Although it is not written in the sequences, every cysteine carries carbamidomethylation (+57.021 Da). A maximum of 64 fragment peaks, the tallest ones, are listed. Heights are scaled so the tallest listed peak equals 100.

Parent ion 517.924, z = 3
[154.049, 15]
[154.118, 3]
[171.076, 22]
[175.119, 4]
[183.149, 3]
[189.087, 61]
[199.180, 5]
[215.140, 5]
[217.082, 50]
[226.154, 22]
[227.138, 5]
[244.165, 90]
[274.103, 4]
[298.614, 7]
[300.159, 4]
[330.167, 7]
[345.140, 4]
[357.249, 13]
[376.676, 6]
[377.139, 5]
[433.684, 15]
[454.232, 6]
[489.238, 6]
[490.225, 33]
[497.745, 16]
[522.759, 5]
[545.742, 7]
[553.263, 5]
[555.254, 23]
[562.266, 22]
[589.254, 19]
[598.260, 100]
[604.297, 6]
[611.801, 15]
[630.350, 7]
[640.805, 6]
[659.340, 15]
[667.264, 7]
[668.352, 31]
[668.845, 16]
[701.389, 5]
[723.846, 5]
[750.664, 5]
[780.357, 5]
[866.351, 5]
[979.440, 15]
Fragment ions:
y2+ +PK	244.165
y3+ +I	357.249
y6+ +SAD	630.350
y7+ +A	701.389
y11++	555.254
y12++ +I	611.801
y13++ +L	668.352
b2+ +SE	217.082
b3+ +L	330.167
b6+ +ID[Cation:Ca]A	667.264
b7+ +I	780.357
y2-H2O+	226.154
y2-NH3+	227.138
y13-H2O++	659.340
a2+	189.087
int SAD	274.103
int ADI	300.159
int ASAD	345.140
Likeliest peptide: SELIDAIAASADIPK with a calcium ion in place of two protons (+37.947 Da) (unlocalised)
Confidence: fairly confident, 90%
Protein: DNA-binding protein HU-beta (hupB, P05384)
Residues: 4-18
Taxon: Pseudomonas aeruginosa
Neutral mass: 1550.750 Da

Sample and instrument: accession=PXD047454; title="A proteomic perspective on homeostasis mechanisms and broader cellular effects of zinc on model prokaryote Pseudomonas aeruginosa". This one is from Pseudomonas aeruginosa PAO1. Experimental condition: material: cells; medium: M9 minimal medium; time: 16 h (mid-log phase). The proteins were cleaved with trypsin. Which instrument? Q Exactive.